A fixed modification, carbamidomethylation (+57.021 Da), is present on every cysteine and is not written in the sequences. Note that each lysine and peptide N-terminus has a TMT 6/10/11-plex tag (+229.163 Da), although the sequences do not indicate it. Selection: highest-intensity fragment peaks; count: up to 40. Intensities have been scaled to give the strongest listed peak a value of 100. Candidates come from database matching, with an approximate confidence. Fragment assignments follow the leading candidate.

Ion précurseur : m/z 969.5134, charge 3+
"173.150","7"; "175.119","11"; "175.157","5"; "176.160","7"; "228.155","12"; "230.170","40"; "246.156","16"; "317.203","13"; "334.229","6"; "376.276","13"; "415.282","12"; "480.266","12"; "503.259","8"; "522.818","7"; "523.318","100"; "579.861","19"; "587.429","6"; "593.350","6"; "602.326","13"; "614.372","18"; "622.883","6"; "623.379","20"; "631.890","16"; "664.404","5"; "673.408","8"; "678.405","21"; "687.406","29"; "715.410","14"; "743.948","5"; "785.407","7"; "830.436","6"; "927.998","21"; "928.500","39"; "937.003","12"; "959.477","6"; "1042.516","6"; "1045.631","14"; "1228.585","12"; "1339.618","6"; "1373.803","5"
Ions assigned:
175.119,y_1
230.170,tag ion
246.156,y_2
415.282,b_3(2+)
503.259,y_4
523.318,b_5(2+)
579.861,b_6(2+)
587.429,b_1
602.326,y_5
614.372,b_7-H2O(2+)
623.379,b_7(2+)
678.405,b_8-H2O(2+)
687.406,b_8(2+)
715.410,y_6
743.948,b_9(2+)
830.436,y_7
959.477,y_8
1042.516,y_9-CH4SO
1045.631,b_5
1228.585,y_11-CH4SO
1373.803,b_8
Rank 1: KLETDISQIQGEM(+15.99)EDIVQEAR [high]
Modifications: oxidation on M13 | Chemical formula: C117[13C]8H210N30[15N]2O44S | Precursor mass error: +2.6 ppm | Intensity explained: 65% | Bond coverage: 14 of 20 | Observed mass: 2905.518 Da | Order not fixed by the main ion series: L2-E3, T4-D5, Q10-M13, Q18-E19

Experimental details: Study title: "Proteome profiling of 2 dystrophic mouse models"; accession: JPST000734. Sample species: Mus musculus. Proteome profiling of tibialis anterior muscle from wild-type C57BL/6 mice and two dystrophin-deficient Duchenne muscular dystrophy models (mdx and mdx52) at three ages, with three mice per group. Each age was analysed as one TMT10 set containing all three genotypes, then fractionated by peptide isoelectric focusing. Sample details: strain: C57BL/6 background; material: tibialis anterior muscle; health: mixed: healthy and Duchenne muscular dystrophy models; time: 16 weeks of age; multiplexed genotypes: wild type, mdx, mdx52 (3 mice each); fraction: IEF fraction 36. Proteolytic enzyme: trypsin. Note that the data were acquired on Q Exactive with HCD fragmentation.